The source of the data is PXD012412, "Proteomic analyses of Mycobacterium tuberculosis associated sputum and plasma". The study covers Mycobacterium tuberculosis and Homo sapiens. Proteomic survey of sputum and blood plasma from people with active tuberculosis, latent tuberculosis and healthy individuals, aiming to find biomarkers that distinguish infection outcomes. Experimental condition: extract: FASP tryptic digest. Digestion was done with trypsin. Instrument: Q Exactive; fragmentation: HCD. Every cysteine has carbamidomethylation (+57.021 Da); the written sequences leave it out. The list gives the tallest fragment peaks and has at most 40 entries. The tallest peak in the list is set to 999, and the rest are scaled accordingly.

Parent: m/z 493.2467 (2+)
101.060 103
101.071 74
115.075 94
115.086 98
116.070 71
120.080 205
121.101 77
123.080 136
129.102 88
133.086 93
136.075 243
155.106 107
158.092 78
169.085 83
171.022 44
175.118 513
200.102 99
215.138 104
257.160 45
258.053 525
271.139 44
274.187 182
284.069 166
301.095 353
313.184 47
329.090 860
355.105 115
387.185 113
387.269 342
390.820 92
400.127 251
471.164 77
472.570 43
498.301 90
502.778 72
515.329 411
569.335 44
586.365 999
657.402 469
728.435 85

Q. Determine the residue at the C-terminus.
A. It is arginine (R).

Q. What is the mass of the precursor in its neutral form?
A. Applying (m/z − 1.00728) × 2 yields 984.479 Da.

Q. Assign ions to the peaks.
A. 101.071 [Imm-Q] | 158.092 [y1-NH3] | 175.118 [y1] | 200.102 [int(AQ)] | 257.160 [y2-NH3] | 258.053 [b2] | 271.139 [int(AAQ)] | 274.187 [y2] | 301.095 [a3] | 313.184 [int(AQL)] | 329.090 [b3] | 387.269 [y3] | 400.127 [b4] | 471.164 [b5] | 498.301 [y4-NH3] | 515.329 [y4] | 569.335 [y5-NH3] | 586.365 [y5] | 657.402 [y6] | 728.435 [y7]

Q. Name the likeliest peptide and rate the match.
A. CN[Ammonia-loss]AAAQLVR
Conf.: high

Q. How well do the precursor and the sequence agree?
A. -2.3 ppm, based on a calculated m/z of 493.2478.

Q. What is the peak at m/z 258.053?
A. At m/z 258.053 the ion is b2, which denotes the first 2 residues (CN), charge 1+.

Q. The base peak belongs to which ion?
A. m/z 586.365 is identified as y5, representing the last 5 residues (AQLVR), charge 1+.

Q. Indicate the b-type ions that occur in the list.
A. b2, b3, b4 and b5.